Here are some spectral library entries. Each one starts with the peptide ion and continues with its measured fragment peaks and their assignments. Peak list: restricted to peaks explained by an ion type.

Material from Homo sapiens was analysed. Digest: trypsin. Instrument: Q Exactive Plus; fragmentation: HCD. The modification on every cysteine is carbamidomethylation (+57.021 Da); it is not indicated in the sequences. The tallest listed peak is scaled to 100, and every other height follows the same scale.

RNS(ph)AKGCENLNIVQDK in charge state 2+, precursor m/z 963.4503
112.087	4	Imm-R-NH3
129.102	55	y1-H2O
130.087	3	y1-NH3
147.112	5	y1
228.134	12	internal NL
244.093	3	internal EN
244.129	3	y2-H2O
262.139	17	y2
271.151	14	b2
340.172	14	b3-H3PO4
372.187	16	y3-H2O
373.172	19	y3-NH3
390.197	21	y3
411.210	5	b4-H3PO4
489.266	29	y4
539.305	10	b5-H3PO4
602.349	3	y5
613.785	15	b11-H3PO4++
637.279	5	b5
654.266	3	b11-NH3++
662.775	8	b11++
670.328	13	b12-H3PO4++
716.392	8	y6
841.401	9	b15-H3PO4++
914.458	100	precursor-H3PO4++
1289.602	5	y11
1339.646	4	b12-H3PO4
Posterior probability: 0.99

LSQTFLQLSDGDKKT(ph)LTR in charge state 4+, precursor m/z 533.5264
101.071	51	Imm-Q
120.081	100	Imm-F
158.092	9	y1-NH3
173.128	22	a2
175.071	15	internal SD-CO
175.119	76	y1
198.088	6	internal SQ-H2O
201.123	18	b2
203.066	17	internal SD
212.102	18	internal QT-H2O
214.154	7	internal LQ-CO
216.097	19	internal SQ
221.127	34	internal TF-CO
230.113	8	internal QT
242.149	14	internal LQ
244.129	6	internal DK
249.123	25	internal TF
257.198	14	internal KK
259.140	7	y2-NH3
276.166	17	y2
362.207	8	internal TFL
364.741	17	y6-H3PO4++
389.252	33	y3
412.218	14	b4-H2O
429.247	7	internal GDKK
430.227	7	b4
450.767	49	y8-H3PO4++
472.289	61	y4-H3PO4
508.278	20	y9-H3PO4++
551.796	26	y10-H3PO4++
559.286	18	b5-H2O
600.382	43	y5-H3PO4
608.337	8	y11-H3PO4++
728.475	32	y6-H3PO4
900.513	9	y8-H3PO4
1102.570	6	y10-H3PO4
Posterior probability: 0.99

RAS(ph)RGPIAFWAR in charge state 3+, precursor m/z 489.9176
112.087	21	Imm-R-NH3
120.081	19	Imm-F
157.108	13	y1-H2O
158.092	21	y1-NH3
159.091	25	Imm-W
175.119	95	y1
227.137	12	b4-H3PO4++
246.155	6	y2
255.648	5	b5-H3PO4++
396.234	8	b8-H3PO4++
432.236	10	y3
457.257	100	precursor-H3PO4+++
469.768	13	b9-H3PO4++
562.810	7	b10-H3PO4++
579.302	12	y4
650.339	20	y5
Posterior probability: 0.99

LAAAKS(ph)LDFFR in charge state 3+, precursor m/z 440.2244
112.087	5	Imm-R-NH3
115.087	35	internal AA-CO
120.081	85	Imm-F
143.081	25	internal AA
157.134	64	a2
158.093	5	y1-NH3
175.119	47	y1
185.128	31	b2
200.139	42	internal AK
305.162	5	y2-NH3
322.189	8	y2
447.744	26	y7-H3PO4++
469.254	46	y3
518.783	5	y9-H3PO4++
554.300	6	y10-H3PO4++
584.284	30	y4
697.373	29	y5
766.387	100	y6-H3PO4
894.475	9	y7-H3PO4
965.532	5	y8-H3PO4
Posterior probability: 0.99